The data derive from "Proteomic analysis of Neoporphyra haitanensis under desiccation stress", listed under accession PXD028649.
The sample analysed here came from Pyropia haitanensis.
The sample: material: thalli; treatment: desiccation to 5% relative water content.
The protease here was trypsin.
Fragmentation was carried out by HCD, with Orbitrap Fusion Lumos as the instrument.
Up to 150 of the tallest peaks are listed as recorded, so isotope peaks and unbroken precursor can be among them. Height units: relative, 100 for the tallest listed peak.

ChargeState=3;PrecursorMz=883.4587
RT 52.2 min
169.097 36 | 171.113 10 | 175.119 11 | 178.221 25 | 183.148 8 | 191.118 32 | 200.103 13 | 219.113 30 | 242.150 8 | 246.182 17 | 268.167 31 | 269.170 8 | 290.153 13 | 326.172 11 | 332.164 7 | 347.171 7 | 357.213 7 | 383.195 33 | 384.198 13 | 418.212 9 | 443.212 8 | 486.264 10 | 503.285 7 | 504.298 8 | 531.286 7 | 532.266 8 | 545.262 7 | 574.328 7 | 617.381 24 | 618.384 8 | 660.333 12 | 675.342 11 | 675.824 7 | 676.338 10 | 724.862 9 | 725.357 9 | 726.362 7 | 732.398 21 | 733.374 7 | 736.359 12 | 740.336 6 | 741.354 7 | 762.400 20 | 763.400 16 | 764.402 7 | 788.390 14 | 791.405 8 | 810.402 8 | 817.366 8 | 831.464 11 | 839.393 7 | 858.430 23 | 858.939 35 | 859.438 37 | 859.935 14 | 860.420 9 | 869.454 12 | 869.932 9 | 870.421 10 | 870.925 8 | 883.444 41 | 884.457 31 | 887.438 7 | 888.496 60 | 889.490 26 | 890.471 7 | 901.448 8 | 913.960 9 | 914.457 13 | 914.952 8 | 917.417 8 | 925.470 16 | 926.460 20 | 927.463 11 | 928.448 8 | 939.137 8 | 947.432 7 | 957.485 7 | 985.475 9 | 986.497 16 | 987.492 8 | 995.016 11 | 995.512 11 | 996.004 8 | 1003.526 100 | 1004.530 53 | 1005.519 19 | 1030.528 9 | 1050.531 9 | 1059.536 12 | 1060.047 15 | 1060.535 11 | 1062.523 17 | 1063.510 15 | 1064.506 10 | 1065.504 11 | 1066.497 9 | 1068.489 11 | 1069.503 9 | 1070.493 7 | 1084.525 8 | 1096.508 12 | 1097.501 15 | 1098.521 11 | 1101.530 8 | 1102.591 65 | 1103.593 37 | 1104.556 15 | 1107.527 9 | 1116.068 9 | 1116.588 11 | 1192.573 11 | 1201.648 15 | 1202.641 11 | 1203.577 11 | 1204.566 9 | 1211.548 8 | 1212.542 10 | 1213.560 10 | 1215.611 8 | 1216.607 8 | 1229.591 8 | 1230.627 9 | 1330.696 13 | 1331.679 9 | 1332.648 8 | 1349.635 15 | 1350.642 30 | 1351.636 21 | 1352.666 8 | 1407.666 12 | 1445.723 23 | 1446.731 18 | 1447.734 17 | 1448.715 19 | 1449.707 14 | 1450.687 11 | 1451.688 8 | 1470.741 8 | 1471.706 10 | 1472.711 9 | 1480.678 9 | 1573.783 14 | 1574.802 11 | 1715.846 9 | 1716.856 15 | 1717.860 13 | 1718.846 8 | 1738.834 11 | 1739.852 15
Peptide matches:
1. AFAQLEGASSLKDEVVN(deam)GVDLMVVR 0.99
Chemical formula: C115H190N30O39S
Calculated mass: 2647.3527 Da
Mass error: +0.6 ppm
Bonds covered: 17 of 24
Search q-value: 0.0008
Fragment matches: 175.119 y1+, 191.118 a2+, 219.113 b2+, 290.153 b3+, 347.171 int(FAQ), 357.213 int(LKD), 418.212 b4+, 443.212 int(DEVV), 504.298 y4+, 531.286 b5+, 617.381 y5+, 618.384 y5+ M+1, 660.333 b6+, 732.398 y6+, 788.390 b8+, 831.464 y7+, 888.496 y8+, 957.485 y18-H2O++, 986.497 y9-NH3+, 995.016 y19++, 995.512 y19++ M+1, 1003.526 y9+, 1004.530 y9+ M+1, 1050.531 y20-H2O++, 1059.536 y20++, 1102.591 y10+, 1103.593 y10+ M+1, 1116.068 y21++, 1201.648 y11+, 1202.641 y11+ M+1, 1215.611 y23++, 1330.696 y12+, 1445.723 y13+, 1446.731 y13+ M+1, 1447.734 y13+ M+2